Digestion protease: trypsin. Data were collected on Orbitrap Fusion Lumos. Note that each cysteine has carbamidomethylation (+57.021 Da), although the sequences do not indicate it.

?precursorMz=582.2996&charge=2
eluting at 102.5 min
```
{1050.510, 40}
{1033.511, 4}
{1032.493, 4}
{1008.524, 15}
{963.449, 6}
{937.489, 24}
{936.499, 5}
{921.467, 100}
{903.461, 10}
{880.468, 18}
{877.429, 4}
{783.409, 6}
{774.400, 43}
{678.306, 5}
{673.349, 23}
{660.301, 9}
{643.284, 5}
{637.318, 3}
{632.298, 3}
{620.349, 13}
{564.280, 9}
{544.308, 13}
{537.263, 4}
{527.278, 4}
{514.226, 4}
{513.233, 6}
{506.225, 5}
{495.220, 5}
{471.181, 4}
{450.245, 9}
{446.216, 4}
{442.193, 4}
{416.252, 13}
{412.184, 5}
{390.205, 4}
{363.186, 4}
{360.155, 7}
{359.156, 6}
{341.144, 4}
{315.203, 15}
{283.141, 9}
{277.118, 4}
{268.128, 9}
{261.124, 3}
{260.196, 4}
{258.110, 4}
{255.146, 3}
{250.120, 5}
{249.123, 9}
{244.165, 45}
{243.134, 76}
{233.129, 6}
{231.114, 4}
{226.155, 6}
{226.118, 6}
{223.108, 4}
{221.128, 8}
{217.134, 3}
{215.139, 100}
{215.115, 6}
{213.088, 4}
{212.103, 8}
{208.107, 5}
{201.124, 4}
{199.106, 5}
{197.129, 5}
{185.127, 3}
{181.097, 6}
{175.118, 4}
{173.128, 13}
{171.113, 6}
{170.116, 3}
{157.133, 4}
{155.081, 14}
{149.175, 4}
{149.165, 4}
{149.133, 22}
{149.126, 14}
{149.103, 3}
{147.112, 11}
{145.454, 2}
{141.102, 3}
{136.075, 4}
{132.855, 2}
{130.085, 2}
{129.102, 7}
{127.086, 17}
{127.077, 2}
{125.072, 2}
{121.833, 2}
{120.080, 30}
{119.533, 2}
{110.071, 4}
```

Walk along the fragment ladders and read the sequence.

For precursor m/z 582.2996 and charge 2+: neutral mass 1162.585 Da.

y ladder, starting at 19.018 for water plus a proton, read from the C-terminus:
y1 147.112: +128.094 = K
y2 244.165: +97.053 = P
y3 315.203: +71.038 = A
y4 416.252: +101.049 = T
y5 544.308: +128.056 = Q
y6 673.349: +129.041 = E
y7 774.400: +101.051 = T
y8 921.467: +147.067 = F
y9 1050.510: +129.043 = E
What is left from the last y ion to MH+: 113.08 = L/I

b series, N-terminal end first, starting from the mass of a proton (1.007):
b2 243.134: +242.127 = a gap that fits E + L/I, or K + N (order open)
b3 390.205: +147.071 = F

Assigned peptide IEFTEQTAPK, theoretical mass 1162.587 Da. The mass differences alone cannot distinguish L from I.

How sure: 0.99
Peak annotations: 120.08 imm(F), 129.10 y1-H2O, 130.09 y1-NH3, 147.11 y1, 215.14 a2, 221.13 FT-CO internal, 226.16 y2-H2O, 231.11 FT-H2O internal, 243.13 b2, 244.17 y2, 249.12 FT internal, 258.11 EQ internal, 277.12 EF internal, 315.20 y3, 341.14 TEQ-H2O internal, 359.16 TEQ internal, 390.21 b3, 416.25 y4, 506.23 FTEQ internal, 527.28 y5-NH3, 544.31 y5, 673.35 y6, 774.40 y7, 903.46 y8-H2O, 921.47 y8, 1032.49 y9-H2O, 1050.51 y9